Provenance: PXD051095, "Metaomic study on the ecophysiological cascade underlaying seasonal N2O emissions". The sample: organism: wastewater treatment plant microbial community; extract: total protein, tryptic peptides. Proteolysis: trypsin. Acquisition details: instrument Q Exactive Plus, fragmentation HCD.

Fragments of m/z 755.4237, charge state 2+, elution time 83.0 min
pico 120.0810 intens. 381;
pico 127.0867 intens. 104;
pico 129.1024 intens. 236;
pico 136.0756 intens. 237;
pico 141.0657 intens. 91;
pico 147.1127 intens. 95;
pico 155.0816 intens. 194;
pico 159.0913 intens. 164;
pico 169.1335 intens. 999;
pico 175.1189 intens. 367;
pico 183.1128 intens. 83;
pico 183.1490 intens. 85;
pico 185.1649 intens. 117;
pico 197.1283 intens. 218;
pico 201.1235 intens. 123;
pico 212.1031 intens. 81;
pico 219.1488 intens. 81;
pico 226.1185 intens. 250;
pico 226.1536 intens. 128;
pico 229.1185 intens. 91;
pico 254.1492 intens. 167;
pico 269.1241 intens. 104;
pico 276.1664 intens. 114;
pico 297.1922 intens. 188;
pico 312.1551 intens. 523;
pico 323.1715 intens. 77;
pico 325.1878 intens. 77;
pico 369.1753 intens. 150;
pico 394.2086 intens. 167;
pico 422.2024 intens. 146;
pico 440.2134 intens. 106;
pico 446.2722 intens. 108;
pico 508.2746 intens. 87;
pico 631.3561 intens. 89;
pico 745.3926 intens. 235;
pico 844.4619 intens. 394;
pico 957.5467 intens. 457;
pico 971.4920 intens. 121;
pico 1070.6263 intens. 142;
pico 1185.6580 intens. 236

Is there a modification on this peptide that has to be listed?
No reportable modification.

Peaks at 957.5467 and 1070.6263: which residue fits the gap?
A gap of 113.0796 fits leucine or isoleucine (L/I), residue mass 113.0841.

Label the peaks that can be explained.
175.1189: y1+, 226.1185: b3+, 254.1492: internal GPV, 276.1664: y2+, 297.1922: a4+, 312.1551: internal PVD, 325.1878: b4+, 369.1753: internal GPVD, 422.2024: b5-H2O+, 440.2134: b5+, 446.2722: y4+, 631.3561: y6+, 745.3926: y7+, 844.4619: y8+, 957.5467: y9+, 1070.6263: y10+, 1185.6580: y11+

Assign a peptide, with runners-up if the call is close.
AGPVDILVNNAGITR
Posterior probability: 0.99

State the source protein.
Acetoacetyl-CoA reductase (phbB, A0ABX1U2S9, Candidatus Accumulibacter), residues 80 to 94.

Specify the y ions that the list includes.
y1, y2, y4, y6, y7, y8, y9, y10 and y11.

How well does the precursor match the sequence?
By calculation the m/z is 755.4228, which means an error of +1.2 ppm.